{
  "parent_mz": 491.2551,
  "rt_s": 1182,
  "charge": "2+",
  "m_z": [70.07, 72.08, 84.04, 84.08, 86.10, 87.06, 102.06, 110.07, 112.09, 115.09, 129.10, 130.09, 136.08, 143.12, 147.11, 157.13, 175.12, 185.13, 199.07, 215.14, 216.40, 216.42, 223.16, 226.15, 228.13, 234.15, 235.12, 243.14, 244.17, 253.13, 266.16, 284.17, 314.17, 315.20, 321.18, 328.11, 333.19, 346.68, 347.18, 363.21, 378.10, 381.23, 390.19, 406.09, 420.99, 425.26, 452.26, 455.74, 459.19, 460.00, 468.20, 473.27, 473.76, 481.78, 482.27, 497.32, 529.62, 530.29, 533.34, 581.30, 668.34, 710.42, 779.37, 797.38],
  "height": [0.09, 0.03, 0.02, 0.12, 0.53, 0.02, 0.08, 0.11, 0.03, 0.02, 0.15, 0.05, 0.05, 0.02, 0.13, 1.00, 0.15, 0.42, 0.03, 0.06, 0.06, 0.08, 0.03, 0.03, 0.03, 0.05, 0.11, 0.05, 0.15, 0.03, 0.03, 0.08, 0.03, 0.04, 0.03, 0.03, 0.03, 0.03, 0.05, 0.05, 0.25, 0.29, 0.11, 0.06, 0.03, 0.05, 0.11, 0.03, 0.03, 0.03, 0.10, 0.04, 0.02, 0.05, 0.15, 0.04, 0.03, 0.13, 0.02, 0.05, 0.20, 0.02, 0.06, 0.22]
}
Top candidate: ALESEAPHK
Certainty: confident, 99%
PTMs: none
Calculated monoisotopic mass: 980.4927 Da
Explained intensity: 67%
Source protein: CDKN2A-interacting protein (Cdkn2aip, Q8BI72)
Protein positions: 223-231
Species: Mus musculus
Precursor neutral mass: 980.496 Da
Order not shown by the fragments: none
Fragment ions:
157.13 → a2
86.10 → imm L/I
185.13 → b2
381.23 → y3
797.38 → y7
668.34 → y6
129.10 → y1-H2O
147.11 → y1
84.08 → imm K-NH3
110.07 → imm H
235.12 → internal PH
452.26 → y4
390.19 → y7-H2O++
70.07 → imm P
284.17 → y2
102.06 → imm E
779.37 → y7-H2O
215.14 → internal LE-CO
243.14 → internal LE
363.21 → y3-H2O
130.09 → y1-NH3
581.30 → y5
266.16 → y2-H2O
455.74 → y8++
314.17 → b3
84.04 → imm E-H2O

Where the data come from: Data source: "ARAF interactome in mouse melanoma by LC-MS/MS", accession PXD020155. Taxon: Mus musculus. NP40 lysis; anti-ARAF immunoprecipitation with protein-A magnetic beads; on-bead trypsin/LysC digestion; C18 StageTip desalting; nanoLC on a 50 cm C18 column; Q Exactive HF-X, data-dependent top-20 HCD, label-free. Experimental condition: strain: NRAS-mutated mouse melanoma cells; material: cultured melanoma cells; medium: HAM F-12 with 10% fetal bovine serum; extract: anti-ARAF immunoprecipitation, on-bead tryptic digest. The digesting enzyme was trypsin. Measured on Q Exactive HF-X (HCD).